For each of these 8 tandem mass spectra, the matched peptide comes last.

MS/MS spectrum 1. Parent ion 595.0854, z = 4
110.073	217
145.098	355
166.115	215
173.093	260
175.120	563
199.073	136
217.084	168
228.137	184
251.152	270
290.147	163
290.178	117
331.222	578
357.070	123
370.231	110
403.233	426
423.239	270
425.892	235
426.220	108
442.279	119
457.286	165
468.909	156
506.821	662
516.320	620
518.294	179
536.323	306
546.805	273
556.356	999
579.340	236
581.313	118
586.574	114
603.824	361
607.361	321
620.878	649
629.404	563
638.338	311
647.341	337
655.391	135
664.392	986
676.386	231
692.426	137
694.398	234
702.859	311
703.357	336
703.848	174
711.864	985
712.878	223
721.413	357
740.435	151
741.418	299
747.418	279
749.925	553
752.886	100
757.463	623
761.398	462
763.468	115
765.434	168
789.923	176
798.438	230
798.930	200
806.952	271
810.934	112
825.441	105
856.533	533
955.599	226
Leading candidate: RTALHLASANGNSEVVQLLLDR
Match confidence: 85%
Other candidates: other (15%)
Monoisotopic mass: 2376.2874 Da
Cleavages seen: 16 of 21
Stretches of unproven order: R1-L4, S8-N10
Peak labels:
imm H	110.07
int TA-28	145.10
int TA	173.09
y_1	175.12
int SE-18	199.07
int SE	217.08
int VQ	228.14
int LH	251.15
y_2	290.15
y_6-18^2	370.23
y_3	403.23
int TALH	423.24
b_4	442.28
y_4	516.32
b_10^2	518.29
b_11^2	546.81
b_5	579.34
b_12^2	603.82
y_5	629.40
b_13-18^2	638.34
b_13^2	647.34
b_6	692.43
b_14-18^2	702.86
b_14-17^2	703.36
b_14^2	711.86
y_6-17	740.44
b_15-17^2	752.89
y_6	757.46
b_15^2	761.40
b_7	763.47
y_15-18^2	798.93
b_16^2	810.93
y_7	856.53
y_8	955.60

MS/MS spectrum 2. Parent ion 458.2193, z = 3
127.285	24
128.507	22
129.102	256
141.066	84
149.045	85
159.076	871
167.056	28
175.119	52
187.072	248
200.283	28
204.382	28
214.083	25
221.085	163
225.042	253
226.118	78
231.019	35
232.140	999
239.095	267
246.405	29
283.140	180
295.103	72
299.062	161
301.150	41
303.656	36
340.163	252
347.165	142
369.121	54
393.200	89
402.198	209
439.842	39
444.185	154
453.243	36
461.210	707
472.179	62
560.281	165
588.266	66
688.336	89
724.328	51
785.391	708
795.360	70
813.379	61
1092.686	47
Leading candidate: DAGDKTPGAVNDGR
Match confidence: 99%
Other candidates: none in contention
Monoisotopic mass: 1371.6379 Da
Cleavages seen: 8 of 13
From protein: UPF0606 protein KIAA1549 (KIAA1549, Q9HCM3)
Stretches of unproven order: D1-A2, G3-T6, G8-A9
Peak labels:
a_2	159.08
y_1	175.12
b_2	187.07
int PGA	226.12
y_2	232.14
int GDK	301.15
y_3	347.17
y_8^2	393.20
int GDKT	402.20
y_4-17	444.19
y_4	461.21
y_5	560.28
b_6	588.27
y_7	688.34
b_8-18	724.33
y_8	785.39
b_9-18	795.36
b_9	813.38

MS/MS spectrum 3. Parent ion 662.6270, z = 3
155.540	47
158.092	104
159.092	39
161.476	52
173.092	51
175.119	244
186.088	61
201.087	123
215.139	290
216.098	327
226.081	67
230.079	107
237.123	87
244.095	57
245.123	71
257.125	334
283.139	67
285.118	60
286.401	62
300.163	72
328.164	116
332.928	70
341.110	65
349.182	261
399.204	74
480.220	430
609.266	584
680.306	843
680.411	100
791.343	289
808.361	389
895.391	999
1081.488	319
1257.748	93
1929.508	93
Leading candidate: AANAAENDFSVSQAEMSSR picked at isotope +1
Match confidence: 85%
Other candidates: other (15%)
Monoisotopic mass: 1983.8592 Da
Cleavages seen: 11 of 18
From protein: ATP-binding cassette sub-family F member 1 (ABCF1, Q8NE71)
Stretches of unproven order: A1-N3, E6-F9, S10-V11
Peak labels:
y_1-17	158.09
int AE-28	173.09
y_1	175.12
int AN	186.09
int AE	201.09
int SQ	216.10
int EN-18	226.08
int ND	230.08
int EN	244.10
y_2-17	245.12
b_3	257.13
b_4	328.16
y_3	349.18
b_5	399.20
y_4	480.22
y_5	609.27
y_6	680.31
y_7-17	791.34
y_7	808.36
y_8	895.39
y_10	1081.49

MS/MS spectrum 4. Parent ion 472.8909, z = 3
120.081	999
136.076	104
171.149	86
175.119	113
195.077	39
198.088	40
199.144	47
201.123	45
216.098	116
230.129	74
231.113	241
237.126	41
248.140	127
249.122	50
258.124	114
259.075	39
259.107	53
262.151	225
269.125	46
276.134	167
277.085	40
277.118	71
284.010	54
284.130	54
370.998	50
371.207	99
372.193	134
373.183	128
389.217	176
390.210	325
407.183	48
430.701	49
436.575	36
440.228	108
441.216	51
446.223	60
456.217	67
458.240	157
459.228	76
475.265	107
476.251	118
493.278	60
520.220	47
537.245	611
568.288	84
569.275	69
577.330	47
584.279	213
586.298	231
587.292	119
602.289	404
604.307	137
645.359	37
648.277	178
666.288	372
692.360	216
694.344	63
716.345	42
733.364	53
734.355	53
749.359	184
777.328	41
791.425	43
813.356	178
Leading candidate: QFLSQFEM(ox)QSR
Match confidence: 99%
Other candidates: none in contention
Monoisotopic mass: 1415.6503 Da
Cleavages seen: 9 of 10
From protein: Cleavage and polyadenylation specificity factor subunit 6 (CPSF6, Q16630)
Stretches of unproven order: Q1-F2
Peak labels:
imm F	120.08
y_1	175.12
int SQ-18	198.09
int LS	201.12
int SQ	216.10
y_4-64^2	237.13
a_2	248.14
int FE-28	249.12
b_2-18	258.12
int EM(ox)-18	259.08
b_2-17	259.11
y_2	262.15
y_4^2	269.13
b_2	276.13
int EM(ox)	277.09
int FE	277.12
b_3-18	371.21
b_3-17	372.19
y_3-17	373.18
b_3	389.22
y_3	390.21
y_6^2	407.18
b_4-18	458.24
b_4-17	459.23
b_4	476.25
y_4-17	520.22
y_4	537.25
b_5-18	586.30
y_5-64	602.29
b_5	604.31
y_5-18	648.28
y_5	666.29
b_6-18	733.36
b_6-17	734.36
y_6-64	749.36
y_6	813.36

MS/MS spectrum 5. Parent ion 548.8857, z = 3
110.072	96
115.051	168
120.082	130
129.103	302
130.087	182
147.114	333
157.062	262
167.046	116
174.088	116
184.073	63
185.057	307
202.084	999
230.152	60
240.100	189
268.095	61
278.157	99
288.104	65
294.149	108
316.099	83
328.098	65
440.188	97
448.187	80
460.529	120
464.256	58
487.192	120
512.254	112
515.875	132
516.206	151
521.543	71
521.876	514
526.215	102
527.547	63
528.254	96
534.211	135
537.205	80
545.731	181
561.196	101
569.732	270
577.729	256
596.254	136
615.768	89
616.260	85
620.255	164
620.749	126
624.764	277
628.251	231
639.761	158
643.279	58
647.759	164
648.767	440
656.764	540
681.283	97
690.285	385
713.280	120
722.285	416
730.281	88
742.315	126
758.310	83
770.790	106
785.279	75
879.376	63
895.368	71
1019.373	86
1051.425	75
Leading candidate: SNMGTSGDHDDSFM(ox)K
Match confidence: 95%
Other candidates: SNM(ox)GTSGDHDDSFMK (5%)
The peaks do not settle the modification site.
Monoisotopic mass: 1643.6192 Da
Cleavages seen: 11 of 14
Stretches of unproven order: S1-N2, G7-D8, S12-F13
Peak labels, taking the likeliest candidate:
imm H	110.07
imm F	120.08
y_1-18	129.10
y_1-17	130.09
y_1	147.11
a_2	174.09
b_2-18	184.07
b_2-17	185.06
b_2	202.08
y_2-64	230.15
y_2	294.15
b_3-17	316.10
y_7^2	448.19
y_4-64	464.26
y_4	528.25
y_9^2	534.21
y_10-64^2	545.73
b_6-17	561.20
y_10^2	577.73
y_11-64^2	596.25
y_12-64^2	624.76
y_11^2	628.25
y_5	643.28
y_12-18^2	647.76
y_12^2	656.76
y_13-64^2	690.29
y_13-18^2	713.28
y_13^2	722.29
y_6	758.31
y_14-17^2	770.79
y_7	895.37

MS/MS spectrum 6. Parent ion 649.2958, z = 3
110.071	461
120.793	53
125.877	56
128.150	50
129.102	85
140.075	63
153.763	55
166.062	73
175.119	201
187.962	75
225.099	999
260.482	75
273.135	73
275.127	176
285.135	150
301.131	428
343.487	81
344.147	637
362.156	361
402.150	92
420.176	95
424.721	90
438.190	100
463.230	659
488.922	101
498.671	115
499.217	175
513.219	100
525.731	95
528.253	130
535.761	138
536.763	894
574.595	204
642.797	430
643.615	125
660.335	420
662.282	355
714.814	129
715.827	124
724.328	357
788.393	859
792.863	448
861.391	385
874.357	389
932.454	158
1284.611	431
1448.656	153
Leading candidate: SHHHYPDFHQELQDR
Match confidence: 99%
Other candidates: none in contention
Monoisotopic mass: 1944.8616 Da
Cleavages seen: 9 of 14
From protein: Immunoglobulin-like domain-containing receptor 1 (ILDR1, Q86SU0)
Stretches of unproven order: S1-H2, P6-D7, E11-D14
Peak labels:
imm H	110.07
y_1	175.12
b_2	225.10
int HY-28	273.14
int HH	275.13
int FH	285.14
int HY	301.13
b_3-18	344.15
b_3	362.16
int HHY	438.19
y_7^2	463.23
b_4	499.22
y_8-17^2	528.25
y_8^2	536.76
y_13^3	574.60
y_10^2	642.80
prec-17^3	643.62
y_5	660.34
b_5	662.28
y_11-17^2	715.83
y_11^2	724.33
y_6	788.39
y_12^2	792.86
y_13^2	861.39
b_7	874.36
y_10	1284.61

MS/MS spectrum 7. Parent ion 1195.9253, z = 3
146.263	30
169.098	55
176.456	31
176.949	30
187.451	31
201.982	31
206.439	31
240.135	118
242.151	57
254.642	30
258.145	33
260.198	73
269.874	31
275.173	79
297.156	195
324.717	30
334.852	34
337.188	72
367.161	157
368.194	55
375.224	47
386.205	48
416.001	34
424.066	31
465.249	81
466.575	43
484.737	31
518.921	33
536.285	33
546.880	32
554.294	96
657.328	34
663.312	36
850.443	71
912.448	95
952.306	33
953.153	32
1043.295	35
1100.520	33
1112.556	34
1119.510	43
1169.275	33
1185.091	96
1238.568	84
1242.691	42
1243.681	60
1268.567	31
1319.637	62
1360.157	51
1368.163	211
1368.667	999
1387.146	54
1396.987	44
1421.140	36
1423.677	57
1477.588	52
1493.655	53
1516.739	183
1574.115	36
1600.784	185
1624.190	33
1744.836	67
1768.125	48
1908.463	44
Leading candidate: GSLQPAPAQPPGDPAAQASVSNGEDAGGGAGRELVDLK picked at isotope +1
Match confidence: 85%
Other candidates: other (15%)
Monoisotopic mass: 3583.7503 Da
Cleavages seen: 10 of 37
From protein: Ubiquitin domain-containing protein UBFD1 (UBFD1, O14562)
Stretches of unproven order: G1-L3, P5-A6, P7-Q9, P11-D13, P14-V20, S21-D25, A26-V35, L37-K38
Peak labels:
b_3-18	240.14
b_3	258.15
y_2	260.20
int QPA	297.16
int PAPA	337.19
int PPGD	367.16
b_4-18	368.19
y_3	375.22
b_4	386.21
b_5-18	465.25
b_6-18	536.29
b_6	554.29
b_9	850.44
y_25^2	1185.09
y_13	1242.69
y_28^2	1319.64
y_29^2	1368.16
y_29^2 13C	1368.67
y_30-17^2	1423.68
y_18	1744.84

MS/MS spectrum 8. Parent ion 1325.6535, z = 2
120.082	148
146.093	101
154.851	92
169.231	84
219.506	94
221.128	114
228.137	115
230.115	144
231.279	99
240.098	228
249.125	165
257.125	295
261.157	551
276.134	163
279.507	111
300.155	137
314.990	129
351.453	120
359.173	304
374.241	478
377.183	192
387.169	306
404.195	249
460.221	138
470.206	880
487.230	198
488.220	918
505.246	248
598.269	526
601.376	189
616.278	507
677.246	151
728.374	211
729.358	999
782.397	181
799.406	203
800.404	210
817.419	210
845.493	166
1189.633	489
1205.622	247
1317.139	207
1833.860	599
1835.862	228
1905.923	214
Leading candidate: QQFTQLAGPDM(ox)EVGATDLMNILNK
Match confidence: 90%
Other candidates: none in contention
Monoisotopic mass: 2649.2778 Da
Cleavages seen: 9 of 23
From protein: Calpain small subunit 2 (CAPNS2, Q96L46)
Stretches of unproven order: Q5-A7, G8-V13, G14-D17, L18-M19, N20-I21, N23-K24
Peak labels:
imm F	120.08
int FT-28	221.13
int NI	228.14
int TQ	230.12
b_2-17	240.10
int FT	249.13
b_2	257.13
y_2	261.16
int QF	276.13
int LMN	359.17
y_3	374.24
int QFT	377.18
b_3-17	387.17
b_3	404.20
b_4-18	487.23
b_4-17	488.22
b_4	505.25
y_5	601.38
b_5-17	616.28
b_6-18	728.37
b_6-17	729.36
b_7-18	799.41
b_7-17	800.40
b_7	817.42
y_7	845.49
y_11	1189.63
prec-17^2	1317.14
y_17	1833.86

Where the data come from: The sample was sourced from Homo sapiens. Proteins were proteolysed with trypsin. Which fragmentation method? HCD.